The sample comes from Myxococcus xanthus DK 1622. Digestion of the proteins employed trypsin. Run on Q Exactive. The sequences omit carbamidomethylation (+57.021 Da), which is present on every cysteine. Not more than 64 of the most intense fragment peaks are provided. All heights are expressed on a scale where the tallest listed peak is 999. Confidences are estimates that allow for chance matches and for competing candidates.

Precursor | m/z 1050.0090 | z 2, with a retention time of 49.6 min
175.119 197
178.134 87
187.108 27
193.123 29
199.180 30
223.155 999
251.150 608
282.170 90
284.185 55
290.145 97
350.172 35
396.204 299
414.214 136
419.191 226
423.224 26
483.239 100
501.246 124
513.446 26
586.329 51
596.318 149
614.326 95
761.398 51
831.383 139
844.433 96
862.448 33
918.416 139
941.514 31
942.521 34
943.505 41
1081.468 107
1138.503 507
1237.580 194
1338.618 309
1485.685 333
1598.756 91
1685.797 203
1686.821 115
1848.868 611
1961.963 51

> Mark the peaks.
175.119 -> y1; 290.145 -> y2; 419.191 -> y3; 831.383 -> y7; 918.416 -> y8; 1081.468 -> y9; 1138.503 -> y10; 1237.580 -> y11; 1338.618 -> y12; 1485.685 -> y13; 1598.756 -> y14; 1685.797 -> y15; 1848.868 -> y16; 1961.963 -> y17; 251.150 -> b2; 414.214 -> b3; 501.246 -> b4; 614.326 -> b5; 761.398 -> b6; 862.448 -> b7; 396.204 -> b3-18; 483.239 -> b4-18; 596.318 -> b5-18; 844.433 -> b7-18; 943.505 -> b8-18; 223.155 -> a2

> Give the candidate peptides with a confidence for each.
HIYSLFTVGYSPSIDEDR
Confidence in the match: 0.99
Competing matches: none close

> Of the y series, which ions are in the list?
y1, y2, y3, y7, y8, y9, y10, y11, y12, y13, y14, y15, y16 and y17.